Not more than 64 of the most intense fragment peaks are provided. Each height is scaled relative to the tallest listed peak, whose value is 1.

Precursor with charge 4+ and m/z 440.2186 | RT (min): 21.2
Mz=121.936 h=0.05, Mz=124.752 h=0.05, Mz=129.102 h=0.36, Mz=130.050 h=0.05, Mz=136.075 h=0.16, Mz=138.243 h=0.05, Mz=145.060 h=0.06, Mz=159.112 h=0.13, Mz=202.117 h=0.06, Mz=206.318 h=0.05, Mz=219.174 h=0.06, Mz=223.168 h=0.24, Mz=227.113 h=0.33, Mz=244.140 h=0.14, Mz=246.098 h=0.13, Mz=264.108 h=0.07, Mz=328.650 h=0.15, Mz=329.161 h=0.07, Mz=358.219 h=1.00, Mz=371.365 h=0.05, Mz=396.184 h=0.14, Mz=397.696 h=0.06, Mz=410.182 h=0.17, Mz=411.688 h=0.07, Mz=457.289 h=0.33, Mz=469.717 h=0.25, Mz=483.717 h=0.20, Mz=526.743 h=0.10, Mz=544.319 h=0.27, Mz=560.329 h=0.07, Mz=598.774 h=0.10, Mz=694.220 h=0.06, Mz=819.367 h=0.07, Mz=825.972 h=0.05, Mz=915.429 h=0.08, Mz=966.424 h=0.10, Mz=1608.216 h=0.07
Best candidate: GSHSMRYFFTSVSRP-[Amidated]
Certainty: confident, 99%
PTMs: amidation on the C-terminus; Intensity explained: 50%; Cleavages seen: 7 of 14; Protein: HLA class I histocompatibility antigen, A alpha chain (HLA-A, P04439); Protein positions: 25-39; Protein's organism: Homo sapiens; Precursor neutral mass: 1756.845 Da; Order not fixed by the main ion series: G1-S2, H3-R6, F9-T10, S13-P15
Peak assignments: y3 358.219, y4 457.289, y5 544.319, b8(2+) 483.717, b7(2+) 410.182, imm(Y) 136.075, b6(2+) 328.650, int(SR) 244.140, b8 966.424, b10-H2O(2+) 598.774, b3-H2O 264.108, b2 145.060

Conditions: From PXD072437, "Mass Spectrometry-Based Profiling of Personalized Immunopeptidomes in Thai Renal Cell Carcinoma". Species: Homo sapiens. Sample conditions: material: kidney tumour tissue; clinical group: renal cell carcinoma; extract: HLA class I immunopeptides (W6/32 immunoprecipitation); fraction: 4. Digestion protocol: none (no protease). Instrument of acquisition: Q Exactive HF.